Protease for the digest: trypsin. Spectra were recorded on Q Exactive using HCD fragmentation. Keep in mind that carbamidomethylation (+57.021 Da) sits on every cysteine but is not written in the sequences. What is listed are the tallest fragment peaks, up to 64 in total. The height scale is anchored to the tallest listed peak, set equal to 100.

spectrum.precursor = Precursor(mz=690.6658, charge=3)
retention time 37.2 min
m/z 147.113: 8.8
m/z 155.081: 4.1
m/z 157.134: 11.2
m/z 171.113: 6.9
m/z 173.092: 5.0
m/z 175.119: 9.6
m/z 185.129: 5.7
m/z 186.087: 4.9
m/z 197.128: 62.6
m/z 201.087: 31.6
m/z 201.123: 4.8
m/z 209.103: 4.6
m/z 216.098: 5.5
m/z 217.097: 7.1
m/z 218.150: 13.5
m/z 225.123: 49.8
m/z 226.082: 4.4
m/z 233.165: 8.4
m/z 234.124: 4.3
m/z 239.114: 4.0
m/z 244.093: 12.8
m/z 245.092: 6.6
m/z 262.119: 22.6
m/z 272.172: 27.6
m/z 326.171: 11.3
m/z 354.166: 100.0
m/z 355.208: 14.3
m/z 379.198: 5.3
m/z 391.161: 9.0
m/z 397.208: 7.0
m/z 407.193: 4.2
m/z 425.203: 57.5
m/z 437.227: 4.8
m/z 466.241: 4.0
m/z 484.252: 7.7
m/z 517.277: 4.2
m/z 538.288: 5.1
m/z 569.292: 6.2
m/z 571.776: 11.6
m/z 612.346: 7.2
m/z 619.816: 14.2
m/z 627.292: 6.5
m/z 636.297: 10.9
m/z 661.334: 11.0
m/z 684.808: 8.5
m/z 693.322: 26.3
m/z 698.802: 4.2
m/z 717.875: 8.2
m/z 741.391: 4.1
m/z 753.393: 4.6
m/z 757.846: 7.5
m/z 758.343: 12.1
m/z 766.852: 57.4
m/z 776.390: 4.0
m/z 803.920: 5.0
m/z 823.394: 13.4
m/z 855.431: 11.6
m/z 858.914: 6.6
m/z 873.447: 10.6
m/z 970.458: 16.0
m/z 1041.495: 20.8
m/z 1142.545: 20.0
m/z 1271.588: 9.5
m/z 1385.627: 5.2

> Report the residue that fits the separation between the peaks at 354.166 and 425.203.
Gap 71.037: alanine (A), residue mass 71.037.

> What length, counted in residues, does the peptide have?
Peptide length = 18 residues.

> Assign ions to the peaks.
- 147.113: y1
- 218.150: y2
- 355.208: y3
- 484.252: y4
- 612.346: y5
- 741.391: y6
- 855.431: y7
- 970.458: y8
- 1041.495: y9
- 1142.545: y10
- 571.776: y10(2+)
- 1271.588: y11
- 636.297: y11(2+)
- 1385.627: y12
- 693.322: y12(2+)
- 766.852: y13(2+)
- 823.394: y14(2+)
- 858.914: y15(2+)
- 225.123: b2
- 354.166: b3
- 425.203: b4
- 538.288: b5
- 201.123: y2-NH3
- 466.241: y4-H2O
- 627.292: y11-H2O(2+)
- 684.808: y12-NH3(2+)
- 757.846: y13-H2O(2+)
- 758.343: y13-NH3(2+)
- 407.193: b4-H2O
- 197.128: a2
- 326.171: a3
- 397.208: a4
- 155.081: internal TA-H2O
- 157.134: internal AI-CO
- 173.092: internal TA
- 185.129: internal AI
- 201.087: internal EA
- 209.103: internal HA
- 216.098: internal NE-CO
- 226.082: internal NE-H2O
- 234.124: internal FN-CO
- 244.093: internal NE
- 262.119: internal FN
- 391.161: internal FNE

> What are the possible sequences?
(pyro)-QIEAIFNETADNEKEHAK 99%

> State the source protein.
Rubrerythrin (Cthe_0860, A3DDR5, Acetivibrio thermocellus), residues 41 to 58.

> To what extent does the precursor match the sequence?
The deviation from the calculated m/z of 690.6640 is +2.6 ppm.

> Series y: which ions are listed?
y1, y2, y3, y4, y5, y6, y7, y8, y9, y10, y11, y12, y13, y14 and y15.

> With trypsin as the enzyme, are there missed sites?
1 (after K14).